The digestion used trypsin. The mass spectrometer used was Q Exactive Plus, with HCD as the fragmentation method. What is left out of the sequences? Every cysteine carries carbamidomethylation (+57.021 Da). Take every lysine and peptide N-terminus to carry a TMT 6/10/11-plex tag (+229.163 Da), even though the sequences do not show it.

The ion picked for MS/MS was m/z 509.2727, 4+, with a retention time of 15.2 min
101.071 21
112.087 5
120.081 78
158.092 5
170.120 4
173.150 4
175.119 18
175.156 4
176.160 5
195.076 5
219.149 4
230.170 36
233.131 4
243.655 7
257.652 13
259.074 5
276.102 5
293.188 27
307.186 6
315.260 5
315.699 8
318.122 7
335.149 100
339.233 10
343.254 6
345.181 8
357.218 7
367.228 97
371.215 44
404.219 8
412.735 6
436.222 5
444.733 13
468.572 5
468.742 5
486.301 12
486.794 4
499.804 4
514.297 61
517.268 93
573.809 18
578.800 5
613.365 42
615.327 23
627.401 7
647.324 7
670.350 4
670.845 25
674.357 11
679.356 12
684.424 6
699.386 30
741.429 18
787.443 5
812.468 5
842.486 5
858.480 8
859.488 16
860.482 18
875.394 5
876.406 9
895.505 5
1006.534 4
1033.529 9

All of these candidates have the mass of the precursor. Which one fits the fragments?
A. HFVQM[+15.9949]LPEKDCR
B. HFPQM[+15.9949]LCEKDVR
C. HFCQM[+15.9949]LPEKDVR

The answer is A, HFVQM[+15.9949]LPEKDCR. Tally of matched b and y ions: 17 for A, 4 for B and 5 for C.

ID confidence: almost certain
Labelled peaks: 175.119 -> y(1) | 335.149 -> y(2) | 404.219 -> y(4)^2+ | 468.742 -> y(5)^2+ | 1033.529 -> y(6) | 517.268 -> y(6)^2+ | 345.181 -> y(6)^3+ | 573.809 -> y(7)^2+ | 647.324 -> y(8)^2+ | 367.228 -> b(1) | 514.297 -> b(2) | 257.652 -> b(2)^2+ | 613.365 -> b(3) | 307.186 -> b(3)^2+ | 741.429 -> b(4) | 371.215 -> b(4)^2+ | 444.733 -> b(5)^2+ | 158.092 -> y(1)-17 | 318.122 -> y(2)-17 | 615.327 -> y(8)-64^2+ | 436.222 -> b(5)-17^2+ | 339.233 -> a(1) | 486.301 -> a(2) | 276.102 -> int QM[+15.9949] | 699.386 -> int PEKD | 101.071 -> imm Q | 112.087 -> imm R-17 | 120.081 -> imm F | 230.170 -> intact tag